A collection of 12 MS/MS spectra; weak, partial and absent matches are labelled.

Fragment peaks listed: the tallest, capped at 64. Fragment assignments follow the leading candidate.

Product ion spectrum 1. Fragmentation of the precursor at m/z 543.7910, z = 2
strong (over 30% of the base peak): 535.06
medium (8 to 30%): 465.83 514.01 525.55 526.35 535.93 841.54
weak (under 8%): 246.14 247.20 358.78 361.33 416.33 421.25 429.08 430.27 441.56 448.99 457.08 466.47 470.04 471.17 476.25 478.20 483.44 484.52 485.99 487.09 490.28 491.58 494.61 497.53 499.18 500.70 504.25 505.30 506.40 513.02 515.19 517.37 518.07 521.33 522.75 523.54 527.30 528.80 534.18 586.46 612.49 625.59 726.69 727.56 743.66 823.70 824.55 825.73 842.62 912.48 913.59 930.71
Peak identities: 246.14 [y2+], 466.47 [b3-NH3+], 483.44 [b3+], 535.06 [parent-H2O++], 824.55 [b6-NH3+], 825.73 [b6-NH3+ M+1], 841.54 [b6+], 842.62 [b6+ M+1]
Plausible peptides:
* (+57.02)-RIRENDAR	25%

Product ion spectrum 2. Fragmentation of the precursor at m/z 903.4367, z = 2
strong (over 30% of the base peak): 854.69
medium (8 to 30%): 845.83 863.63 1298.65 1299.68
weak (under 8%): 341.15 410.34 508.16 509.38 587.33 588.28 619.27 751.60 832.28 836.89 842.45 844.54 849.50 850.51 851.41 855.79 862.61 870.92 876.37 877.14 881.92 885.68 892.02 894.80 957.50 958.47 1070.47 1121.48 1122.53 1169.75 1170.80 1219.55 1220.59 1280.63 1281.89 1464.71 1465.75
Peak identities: 410.34 [y4-H3PO4+], 508.16 [y4+], 587.33 [b5+], 588.28 [b5+ M+1], 842.45 [b8+], 849.50 [y7+], 854.69 [parent-H3PO4++], 957.50 [b9+], 958.47 [b9+ M+1], 1169.75 [b11+], 1170.80 [b11+ M+1], 1219.55 [y11+], 1220.59 [y11+ M+1], 1280.63 [b12-H2O+], 1298.65 [b12+], 1299.68 [b12+ M+1], 1464.71 [b14-H3PO4+], 1465.75 [b14-H3PO4+ M+1]
Plausible peptides:
* TRLSEPGTDLVEPS(+79.97)PK	98%

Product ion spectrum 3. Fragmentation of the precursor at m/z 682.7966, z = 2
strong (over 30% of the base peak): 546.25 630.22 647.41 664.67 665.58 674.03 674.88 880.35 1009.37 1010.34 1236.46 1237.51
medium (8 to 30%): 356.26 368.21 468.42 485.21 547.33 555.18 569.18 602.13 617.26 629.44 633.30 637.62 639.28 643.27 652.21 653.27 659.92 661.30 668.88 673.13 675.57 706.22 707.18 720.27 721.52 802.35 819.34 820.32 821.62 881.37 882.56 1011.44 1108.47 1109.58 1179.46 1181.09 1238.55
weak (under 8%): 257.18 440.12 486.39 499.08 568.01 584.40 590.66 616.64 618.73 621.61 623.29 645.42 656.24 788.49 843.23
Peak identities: 257.18 [b3+], 356.26 [b4+], 485.21 [b5+], 486.39 [b5+ M+1], 546.25 [y4+], 547.33 [y4+ M+1], 618.73 [y10++], 674.03 [parent-H2O++], 706.22 [y5+], 707.18 [y5+ M+1], 802.35 [b7-NH3+], 819.34 [b7+], 820.32 [b7+ M+1], 880.35 [y6+], 881.37 [y6+ M+1], 1009.37 [y7+], 1010.34 [y7+ M+1], 1108.47 [y8+], 1179.46 [y9+], 1236.46 [y10+], 1237.51 [y10+ M+1]
Plausible peptides:
* KGAVEC(+71.04)C(+57.02)PNC(+57.02)R	90%

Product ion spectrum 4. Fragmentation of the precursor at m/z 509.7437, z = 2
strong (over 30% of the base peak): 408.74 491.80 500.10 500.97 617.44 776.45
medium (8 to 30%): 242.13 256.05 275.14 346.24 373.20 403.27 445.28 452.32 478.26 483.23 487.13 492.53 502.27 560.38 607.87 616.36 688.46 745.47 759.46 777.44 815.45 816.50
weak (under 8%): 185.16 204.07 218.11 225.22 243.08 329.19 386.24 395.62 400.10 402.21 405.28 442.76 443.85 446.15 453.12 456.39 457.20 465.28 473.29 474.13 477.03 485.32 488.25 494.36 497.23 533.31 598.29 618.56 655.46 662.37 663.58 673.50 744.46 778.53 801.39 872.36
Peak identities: 185.16 [b2-H2O+], 218.11 [y2+], 329.19 [y3-NH3+], 346.24 [y3+], 373.20 [y6++], 402.21 [b4+], 408.74 [y7++], 445.28 [y4+], 446.15 [y4+ M+1], 452.32 [y8++], 500.97 [parent-H2O++], 617.44 [y5+], 618.56 [y5+ M+1], 745.47 [y6+], 801.39 [b7+], 816.50 [y7+], 872.36 [b8+]
Plausible peptides:
* DSAQD(+57.02)VQAK	35%
* DSAQDVQAK(+57.02)	25%
Same sequence; the site is what is uncertain.

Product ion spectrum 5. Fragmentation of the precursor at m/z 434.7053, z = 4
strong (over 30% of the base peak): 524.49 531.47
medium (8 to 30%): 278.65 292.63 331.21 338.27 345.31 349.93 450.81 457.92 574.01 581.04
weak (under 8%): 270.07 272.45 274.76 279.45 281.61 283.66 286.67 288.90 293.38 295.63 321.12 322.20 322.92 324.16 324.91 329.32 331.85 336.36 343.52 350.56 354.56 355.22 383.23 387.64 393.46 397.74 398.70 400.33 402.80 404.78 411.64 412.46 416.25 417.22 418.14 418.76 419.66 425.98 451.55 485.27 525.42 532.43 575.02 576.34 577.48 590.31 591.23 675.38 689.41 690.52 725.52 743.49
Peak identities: 329.32 [b3+], 345.31 [b6++], 349.93 [y8+++], 416.25 [b4+], 450.81 [y7++], 524.49 [y8++], 574.01 [y9++], 590.31 [b5+], 591.23 [b5+ M+1], 689.41 [b6+], 690.52 [b6+ M+1]
Plausible peptides:
* TRASC(+71.04)VFDIEAC(+57.02)HR	70%

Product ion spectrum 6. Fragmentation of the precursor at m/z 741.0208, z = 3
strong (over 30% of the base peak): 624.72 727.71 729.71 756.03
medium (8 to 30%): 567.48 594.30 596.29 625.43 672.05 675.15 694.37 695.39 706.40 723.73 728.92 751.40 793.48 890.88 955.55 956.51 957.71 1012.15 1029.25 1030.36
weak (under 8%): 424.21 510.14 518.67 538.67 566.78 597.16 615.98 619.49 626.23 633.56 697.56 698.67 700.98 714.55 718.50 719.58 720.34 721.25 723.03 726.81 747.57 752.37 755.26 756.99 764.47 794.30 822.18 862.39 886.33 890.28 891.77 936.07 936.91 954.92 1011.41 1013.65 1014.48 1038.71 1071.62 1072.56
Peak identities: 424.21 [b4-H2O+], 672.05 [y11++], 694.37 [y6+], 695.39 [y6+ M+1], 729.71 [y12++], 793.48 [y7+ or y13++], 890.88 [y14++], 954.92 [y15++], 956.51 [y8+], 1029.25 [b17-H2O++], 1071.62 [y9+], 1072.56 [y9+ M+1]
Plausible peptides:
* QALEH(+57.02)KDRDDYVPYTGEK	30%
* QALEHKD(+57.02)RDDYVPYTGEK	25%
* QALEHK(+57.02)DRDDYVPYTGEK	5%
Same sequence; the site is what is uncertain.

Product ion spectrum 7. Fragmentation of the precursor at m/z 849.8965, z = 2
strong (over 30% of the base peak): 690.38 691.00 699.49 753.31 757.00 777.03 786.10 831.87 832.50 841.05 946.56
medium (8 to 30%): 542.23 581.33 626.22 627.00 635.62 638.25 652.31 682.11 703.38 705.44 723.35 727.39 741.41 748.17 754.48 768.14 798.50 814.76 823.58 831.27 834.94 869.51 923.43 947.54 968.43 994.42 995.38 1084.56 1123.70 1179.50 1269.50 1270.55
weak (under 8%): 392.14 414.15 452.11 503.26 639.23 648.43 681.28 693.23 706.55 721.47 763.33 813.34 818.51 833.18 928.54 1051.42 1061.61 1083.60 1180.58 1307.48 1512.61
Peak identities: 392.14 [y4+], 503.26 [y5-NH3+], 635.62 [y13++], 638.25 [b6+], 648.43 [y6+], 690.38 [y14-H2O++], 699.49 [y14++], 705.44 [y7+], 741.41 [b15++], 753.31 [b7+], 754.48 [b7+ M+1], 757.00 [y15++], 777.03 [b16++], 841.05 [parent-H2O++], 923.43 [b9+], 928.54 [y10-H2O+], 946.56 [y10+], 947.54 [y10+ M+1], 994.42 [b10+], 995.38 [b10+ M+1], 1051.42 [b11+], 1061.61 [y11+], 1179.50 [b12+], 1180.58 [b12+ M+1], 1269.50 [y13+], 1270.55 [y13+ M+1], 1307.48 [b13+], 1512.61 [y15+]
Plausible peptides:
* SVDQGEDVAAGKQSSAK, carrying a sodium ion in place of a proton (+21.982 Da) at an undetermined site	90%

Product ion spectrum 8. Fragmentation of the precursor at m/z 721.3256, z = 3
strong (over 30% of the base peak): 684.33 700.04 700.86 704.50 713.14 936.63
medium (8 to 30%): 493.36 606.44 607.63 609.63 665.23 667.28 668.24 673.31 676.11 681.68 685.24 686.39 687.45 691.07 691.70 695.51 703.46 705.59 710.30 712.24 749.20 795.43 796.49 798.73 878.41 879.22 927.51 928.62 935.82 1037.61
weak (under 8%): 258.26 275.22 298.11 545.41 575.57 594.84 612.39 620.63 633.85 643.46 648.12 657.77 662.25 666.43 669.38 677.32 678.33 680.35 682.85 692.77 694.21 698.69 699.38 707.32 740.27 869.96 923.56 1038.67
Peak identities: 609.63 [y4+], 620.63 [b10++], 633.85 [y10++], 667.28 [y16+++], 684.33 [y11++ or b11++], 713.14 [b12++], 749.20 [y12++], 795.43 [y6+ or b6+], 798.73 [y13++], 878.41 [y14++ or b7-H2O+], 923.56 [y7+], 935.82 [y15++], 1037.61 [y8+], 1038.67 [y8+ M+1]
Plausible peptides:
* YKDC(+57.02)VETTKNQGEYC(+71.04)PR	70%

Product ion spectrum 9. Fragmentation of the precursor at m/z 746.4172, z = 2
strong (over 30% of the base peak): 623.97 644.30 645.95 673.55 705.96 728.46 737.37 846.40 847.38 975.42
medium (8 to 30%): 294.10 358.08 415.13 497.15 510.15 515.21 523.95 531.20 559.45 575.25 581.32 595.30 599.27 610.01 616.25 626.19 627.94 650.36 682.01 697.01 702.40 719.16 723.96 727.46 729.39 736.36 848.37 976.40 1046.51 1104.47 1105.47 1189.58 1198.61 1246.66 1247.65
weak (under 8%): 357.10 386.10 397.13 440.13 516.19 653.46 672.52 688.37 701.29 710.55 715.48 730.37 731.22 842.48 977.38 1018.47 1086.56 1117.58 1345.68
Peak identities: 294.10 [b2+], 357.10 [y3-H2O+], 523.95 [b9++], 559.45 [b10++], 599.27 [y6-NH3+], 616.25 [y6+], 623.97 [b11++], 650.36 [b5+], 673.55 [b12++], 697.01 [y12++], 727.46 [y7-H2O+], 737.37 [parent-H2O++], 842.48 [y8+], 1018.47 [a9+], 1046.51 [b9+], 1117.58 [b10+], 1198.61 [y11+], 1246.66 [b11+], 1247.65 [b11+ M+1], 1345.68 [b12+]
Plausible peptides:
* VH(+57.02)LSRPEAVAEVK	60%
* (+57.02)-VHLSRPEAVAEVK	5%
Same sequence; the site is what is uncertain.

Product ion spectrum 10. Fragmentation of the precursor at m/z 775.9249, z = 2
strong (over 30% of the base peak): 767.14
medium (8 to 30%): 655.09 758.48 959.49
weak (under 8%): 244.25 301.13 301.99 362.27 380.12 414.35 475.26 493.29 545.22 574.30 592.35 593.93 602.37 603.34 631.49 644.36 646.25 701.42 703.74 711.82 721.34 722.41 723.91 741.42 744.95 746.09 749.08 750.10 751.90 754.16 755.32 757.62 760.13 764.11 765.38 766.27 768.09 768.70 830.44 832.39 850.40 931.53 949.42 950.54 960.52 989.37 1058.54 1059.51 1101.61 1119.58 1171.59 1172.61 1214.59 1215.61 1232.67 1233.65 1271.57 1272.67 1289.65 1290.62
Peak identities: -
Plausible peptides: unknown

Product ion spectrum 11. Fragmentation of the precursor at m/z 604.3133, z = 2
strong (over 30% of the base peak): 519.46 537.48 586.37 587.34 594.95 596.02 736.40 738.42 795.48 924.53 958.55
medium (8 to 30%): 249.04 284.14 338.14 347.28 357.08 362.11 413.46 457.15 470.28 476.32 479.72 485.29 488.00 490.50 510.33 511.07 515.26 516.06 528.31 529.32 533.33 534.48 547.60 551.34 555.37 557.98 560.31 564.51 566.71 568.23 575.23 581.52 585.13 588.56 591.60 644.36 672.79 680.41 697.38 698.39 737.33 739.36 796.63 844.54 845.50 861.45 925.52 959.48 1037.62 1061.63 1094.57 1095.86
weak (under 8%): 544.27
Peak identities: 284.14 [b3+], 347.28 [y3+], 510.33 [b5-H2O+], 519.46 [y8++], 528.31 [b5+], 533.33 [y4+], 594.95 [parent-H2O++], 680.41 [y5+], 795.48 [y6+], 796.63 [y6+ M+1], 861.45 [b7+], 924.53 [y7+], 925.52 [y7+ M+1], 1037.62 [y8+], 1061.63 [b9+], 1094.57 [y9+]
Plausible peptides:
* LGLEDFE(+57.02)SLK	75%

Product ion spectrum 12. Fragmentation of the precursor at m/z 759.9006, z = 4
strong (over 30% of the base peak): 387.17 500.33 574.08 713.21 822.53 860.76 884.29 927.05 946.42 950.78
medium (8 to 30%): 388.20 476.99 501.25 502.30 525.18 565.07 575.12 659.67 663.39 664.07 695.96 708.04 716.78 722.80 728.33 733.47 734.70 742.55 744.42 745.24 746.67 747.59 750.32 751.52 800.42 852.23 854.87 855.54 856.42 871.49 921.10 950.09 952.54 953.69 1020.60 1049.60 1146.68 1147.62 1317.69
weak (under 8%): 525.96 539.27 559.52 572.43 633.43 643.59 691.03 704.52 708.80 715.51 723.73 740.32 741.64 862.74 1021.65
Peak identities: 476.99 [y9++], 572.43 [y5+], 574.08 [y11++ or b6+], 695.96 [b20+++], 740.32 [y7-H2O+], 746.67 [y21+++], 800.42 [b8+], 822.53 [b24+++], 855.54 [y8+], 856.42 [y8+ M+1], 871.49 [b9+], 884.29 [y25+++], 946.42 [b18++], 952.54 [y9+], 1049.60 [y10+], 1146.68 [y11+], 1147.62 [y11+ M+1]
Plausible peptides:
* TSAQADPEAPEKPDKVLLPPPPADKPAEK	90%

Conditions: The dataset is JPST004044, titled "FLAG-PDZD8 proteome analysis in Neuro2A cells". Sample source (organism): Mus musculus. The peptides come from proteins digested with trypsin. MS instrument: LTQ Orbitrap. MS2 resolution: low (0.5 m/z tolerance).